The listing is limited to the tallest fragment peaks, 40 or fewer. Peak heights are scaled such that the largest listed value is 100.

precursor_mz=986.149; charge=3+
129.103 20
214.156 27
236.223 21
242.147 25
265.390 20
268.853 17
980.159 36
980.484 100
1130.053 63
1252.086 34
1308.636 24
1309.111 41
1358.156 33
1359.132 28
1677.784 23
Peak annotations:
214.156 a(2)
242.147 b(2)
980.159 prec-H2O^3+
980.484 prec-NH3^3+
1130.053 y(22)^2+
1308.636 y(25)^2+
1358.156 y(26)^2+
Likeliest peptide: QIVNNEPTNLGDRVAIVGGGNTAMDAC(pam)R - very low
Observed mass: 2955.425 Da

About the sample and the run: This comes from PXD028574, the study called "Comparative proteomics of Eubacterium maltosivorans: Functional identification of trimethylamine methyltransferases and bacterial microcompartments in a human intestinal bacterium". The biological source of the sample is Eubacterium maltosivorans. Sample details: material: cells; medium: basal medium with 2.5 g/L peptone and 2.5 g/L yeast extract; time: late exponential phase. Digestion protease: trypsin. Measured on Orbitrap Exploris 480 (HCD).